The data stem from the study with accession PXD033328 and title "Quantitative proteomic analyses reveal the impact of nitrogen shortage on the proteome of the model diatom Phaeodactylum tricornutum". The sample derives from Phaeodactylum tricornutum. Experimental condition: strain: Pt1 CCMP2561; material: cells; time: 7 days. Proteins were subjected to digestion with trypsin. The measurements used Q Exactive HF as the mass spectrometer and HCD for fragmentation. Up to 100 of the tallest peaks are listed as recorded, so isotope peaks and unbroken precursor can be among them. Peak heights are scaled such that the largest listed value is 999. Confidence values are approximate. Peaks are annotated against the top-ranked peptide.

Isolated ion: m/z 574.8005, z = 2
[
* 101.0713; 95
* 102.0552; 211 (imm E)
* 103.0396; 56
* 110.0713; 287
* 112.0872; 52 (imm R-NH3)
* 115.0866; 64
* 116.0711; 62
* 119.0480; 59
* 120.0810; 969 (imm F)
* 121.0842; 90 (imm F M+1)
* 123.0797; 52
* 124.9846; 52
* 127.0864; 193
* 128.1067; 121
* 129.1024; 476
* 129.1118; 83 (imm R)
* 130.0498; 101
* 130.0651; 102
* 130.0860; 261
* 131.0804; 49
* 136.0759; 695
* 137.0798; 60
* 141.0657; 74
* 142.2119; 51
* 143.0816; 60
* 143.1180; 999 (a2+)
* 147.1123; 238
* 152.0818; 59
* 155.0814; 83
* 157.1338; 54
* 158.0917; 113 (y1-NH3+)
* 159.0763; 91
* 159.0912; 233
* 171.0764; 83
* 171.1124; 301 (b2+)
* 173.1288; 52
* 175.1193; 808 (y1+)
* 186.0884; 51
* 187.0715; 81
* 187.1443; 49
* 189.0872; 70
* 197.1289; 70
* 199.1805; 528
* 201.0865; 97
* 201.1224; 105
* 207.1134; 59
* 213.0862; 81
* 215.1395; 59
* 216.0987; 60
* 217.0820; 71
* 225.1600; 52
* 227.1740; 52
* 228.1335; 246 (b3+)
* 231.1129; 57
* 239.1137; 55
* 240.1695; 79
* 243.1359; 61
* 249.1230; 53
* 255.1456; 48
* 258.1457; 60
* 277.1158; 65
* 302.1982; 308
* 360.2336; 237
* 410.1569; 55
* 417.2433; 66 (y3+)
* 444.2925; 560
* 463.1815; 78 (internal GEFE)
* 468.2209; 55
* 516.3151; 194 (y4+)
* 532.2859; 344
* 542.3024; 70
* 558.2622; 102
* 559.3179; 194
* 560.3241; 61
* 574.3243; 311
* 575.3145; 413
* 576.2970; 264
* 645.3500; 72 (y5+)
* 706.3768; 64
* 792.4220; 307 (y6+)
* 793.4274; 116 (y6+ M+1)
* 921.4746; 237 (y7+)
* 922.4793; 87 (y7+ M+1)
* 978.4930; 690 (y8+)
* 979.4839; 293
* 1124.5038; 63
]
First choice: AVGEFEVLER
Confidence: confident
PTMs: none; Chemical formula: C51H81N13O17; Theoretical neutral mass: 1147.5873 Da; Explained intensity: 38%; Backbone bonds with an ion: 7 of 9; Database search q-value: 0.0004; From protein: VPS37 C-terminal domain-containing protein (PTTT1_LOCUS28882, A0A8J9X806); Organism: Phaeodactylum tricornutum; Measured neutral mass: 1147.586 Da; Order not shown by the fragments: A1-V2, L8-E9